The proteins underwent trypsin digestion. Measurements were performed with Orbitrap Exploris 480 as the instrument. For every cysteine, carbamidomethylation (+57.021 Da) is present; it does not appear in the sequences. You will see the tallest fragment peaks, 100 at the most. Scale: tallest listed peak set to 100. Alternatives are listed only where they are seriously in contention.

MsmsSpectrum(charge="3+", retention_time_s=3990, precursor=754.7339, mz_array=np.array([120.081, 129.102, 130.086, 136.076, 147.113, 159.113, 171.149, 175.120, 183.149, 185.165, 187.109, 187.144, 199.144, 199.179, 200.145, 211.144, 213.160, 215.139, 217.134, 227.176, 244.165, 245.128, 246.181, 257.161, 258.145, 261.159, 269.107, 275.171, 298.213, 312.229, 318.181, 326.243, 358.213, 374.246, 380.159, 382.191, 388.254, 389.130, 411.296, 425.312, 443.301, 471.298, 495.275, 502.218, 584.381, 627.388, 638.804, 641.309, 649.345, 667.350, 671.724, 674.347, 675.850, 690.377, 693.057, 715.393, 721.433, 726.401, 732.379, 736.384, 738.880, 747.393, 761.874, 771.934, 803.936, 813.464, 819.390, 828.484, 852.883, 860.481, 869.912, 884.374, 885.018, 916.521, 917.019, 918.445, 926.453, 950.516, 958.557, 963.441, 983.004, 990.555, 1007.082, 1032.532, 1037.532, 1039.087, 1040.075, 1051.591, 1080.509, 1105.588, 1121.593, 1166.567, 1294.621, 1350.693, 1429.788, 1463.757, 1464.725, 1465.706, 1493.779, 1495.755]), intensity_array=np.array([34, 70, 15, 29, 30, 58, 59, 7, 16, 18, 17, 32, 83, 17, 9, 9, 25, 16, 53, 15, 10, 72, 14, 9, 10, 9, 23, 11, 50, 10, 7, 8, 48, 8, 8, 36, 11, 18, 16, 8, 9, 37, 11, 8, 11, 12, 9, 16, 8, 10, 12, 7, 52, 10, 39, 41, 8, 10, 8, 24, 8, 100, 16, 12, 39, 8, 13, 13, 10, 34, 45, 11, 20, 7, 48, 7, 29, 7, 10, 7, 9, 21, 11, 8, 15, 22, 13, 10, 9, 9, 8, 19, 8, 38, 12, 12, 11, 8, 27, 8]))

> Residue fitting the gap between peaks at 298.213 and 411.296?
The residue mass of leucine or isoleucine (L/I) is 113.084, which matches the gap of 113.083.

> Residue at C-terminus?
Lysine, written K.

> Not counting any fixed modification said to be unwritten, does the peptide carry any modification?
No, there is none to report.

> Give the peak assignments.
- 199.144: b2
- 129.102: y1-H2O
- 171.149: a2
- 675.850: y12(2+)
- 298.213: b3
- 869.912: y16(2+)
- 1350.693: y12
- 147.113: y1
- 136.076: Imm-Y
- 926.453: y17(2+)
- 389.130: int TDGD
- 411.296: b4
- 761.874: y14(2+)
- 130.086: y1-NH3
- 819.390: y15(2+)
- 275.171: y2
- 388.254: y3
- 258.145: y2-NH3
- 312.229: int VVL
- 1051.591: y9
- 983.004: y18(2+)
- 257.161: y2-H2O
- 1032.532: y19(2+)
- 326.243: int VLI
- 721.433: y6
- 425.312: int VVLI
- 1465.706: y13

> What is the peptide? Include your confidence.
VVVLITDGDPSDSDKYGIIQK
ID confidence: 0.99

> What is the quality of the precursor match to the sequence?
Theoretical m/z = 754.7336, thus error = +0.3 ppm.